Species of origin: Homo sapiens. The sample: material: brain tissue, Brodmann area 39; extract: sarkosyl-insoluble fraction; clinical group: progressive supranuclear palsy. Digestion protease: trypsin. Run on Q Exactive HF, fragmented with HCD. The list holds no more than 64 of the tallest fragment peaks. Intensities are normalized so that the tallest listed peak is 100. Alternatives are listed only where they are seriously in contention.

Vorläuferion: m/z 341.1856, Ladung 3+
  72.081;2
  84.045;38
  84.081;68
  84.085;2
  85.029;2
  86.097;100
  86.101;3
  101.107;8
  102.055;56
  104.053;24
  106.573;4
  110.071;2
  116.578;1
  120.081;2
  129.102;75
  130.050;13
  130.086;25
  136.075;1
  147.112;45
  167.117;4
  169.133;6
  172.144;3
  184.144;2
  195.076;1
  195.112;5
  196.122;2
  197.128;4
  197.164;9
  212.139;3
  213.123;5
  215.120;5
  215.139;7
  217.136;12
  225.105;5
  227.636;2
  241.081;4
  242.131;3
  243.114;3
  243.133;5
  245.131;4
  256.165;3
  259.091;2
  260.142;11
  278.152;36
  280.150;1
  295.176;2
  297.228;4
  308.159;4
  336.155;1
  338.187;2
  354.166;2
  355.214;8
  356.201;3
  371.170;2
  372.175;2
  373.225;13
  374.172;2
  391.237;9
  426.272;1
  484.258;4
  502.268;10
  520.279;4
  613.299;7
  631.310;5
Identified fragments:
147.112: y1
278.152: y2
391.237: y3
196.122: y3(2+)
520.279: y4
260.142: b2
373.225: b3
502.268: b4
631.310: b5
129.102: y1-H2O
130.086: y1-NH3
242.131: b2-H2O
243.114: b2-NH3
355.214: b3-H2O
356.201: b3-NH3
484.258: b4-H2O
613.299: b5-H2O
101.107: a1
215.139: internal-LE-CO
217.136: internal-ML-CO
241.081: internal-EE-H2O
243.133: internal-LE
245.131: internal-ML
259.091: internal-EE
354.166: internal-LEE-H2O
372.175: internal-LEE
374.172: internal-MLE
84.045: immonium E-H2O
84.081: immonium K-NH3
86.097: immonium L/I
102.055: immonium E
104.053: immonium M
Best match: KMLEEIMK (prob. 99%)
Mods: none
Chemical formula: C44H80N10O13S2
Monoisotopic mass: 1020.5348 Da
Intensity explained: 85%
Backbone bonds with an ion: 6 of 7
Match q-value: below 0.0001
Protein match: Fibrinogen gamma chain (FGG, P02679)
Residues: 114-121
Measured neutral mass: 1020.535 Da
Order taken from the database: K1-M2